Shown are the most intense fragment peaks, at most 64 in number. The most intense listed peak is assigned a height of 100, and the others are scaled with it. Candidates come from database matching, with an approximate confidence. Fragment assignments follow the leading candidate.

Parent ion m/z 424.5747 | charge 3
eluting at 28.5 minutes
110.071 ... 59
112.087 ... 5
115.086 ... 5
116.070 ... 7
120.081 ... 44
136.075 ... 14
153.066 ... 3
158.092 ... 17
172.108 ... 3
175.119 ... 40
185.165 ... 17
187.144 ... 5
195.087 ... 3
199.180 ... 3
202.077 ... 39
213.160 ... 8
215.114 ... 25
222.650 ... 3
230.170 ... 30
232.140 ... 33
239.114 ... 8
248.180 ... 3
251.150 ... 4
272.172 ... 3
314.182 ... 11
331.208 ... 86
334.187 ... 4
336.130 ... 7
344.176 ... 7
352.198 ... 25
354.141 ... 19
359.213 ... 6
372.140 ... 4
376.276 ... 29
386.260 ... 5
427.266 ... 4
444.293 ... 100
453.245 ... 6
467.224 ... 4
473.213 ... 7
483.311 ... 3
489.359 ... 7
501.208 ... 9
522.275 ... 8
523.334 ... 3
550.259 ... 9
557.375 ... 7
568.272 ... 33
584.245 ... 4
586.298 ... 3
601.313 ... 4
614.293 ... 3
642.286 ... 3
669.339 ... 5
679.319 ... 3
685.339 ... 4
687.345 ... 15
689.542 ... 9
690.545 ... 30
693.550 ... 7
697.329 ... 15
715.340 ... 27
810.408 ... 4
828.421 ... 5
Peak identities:
* 444.293 = y(4)
* 331.208 = y(3)
* 110.071 = imm. H
* 120.081 = imm. F
* 175.119 = y(1)
* 232.140 = y(2)
* 568.272 = b(5)
* 715.340 = b(6)
* 352.198 = b(3)
* 215.114 = y(2)-NH3
* 354.141 = internal-HTD
* 185.165 = internal-IV-CO
* 158.092 = y(1)-NH3
* 697.329 = b(6)-H2O
* 687.345 = a(6)
* 314.182 = y(3)-NH3
* 550.259 = b(5)-H2O
* 501.208 = internal-HTDF
* 213.160 = internal-IV
* 239.114 = internal-HT
* 336.130 = internal-HTD-H2O
* 557.375 = y(5)
* 453.245 = b(4)
* 112.087 = imm. R-NH3
* 828.421 = b(7)
* 187.144 = a(2)
* 334.187 = b(3)-H2O
* 251.150 = internal-LH
* 427.266 = y(4)-NH3
* 467.224 = internal-LHTD
* 810.408 = b(7)-H2O
* 222.650 = y(4)^2
First choice: TLHTDFIIVGR
Match confidence: confident, 99%
Also possible: none
Modifications: none; Molecular formula: C58H94N16O16; Precursor mass error: -0.9 ppm; Matched intensity: 71%; Cleavages seen: 8 of 10; Order not shown by the fragments: T1-H3

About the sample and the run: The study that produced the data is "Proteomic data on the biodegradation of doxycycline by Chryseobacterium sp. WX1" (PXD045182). The sample under study is from Chryseobacterium sp. P567. Digested with trypsin. Run on Orbitrap Exploris 480, fragmented with HCD.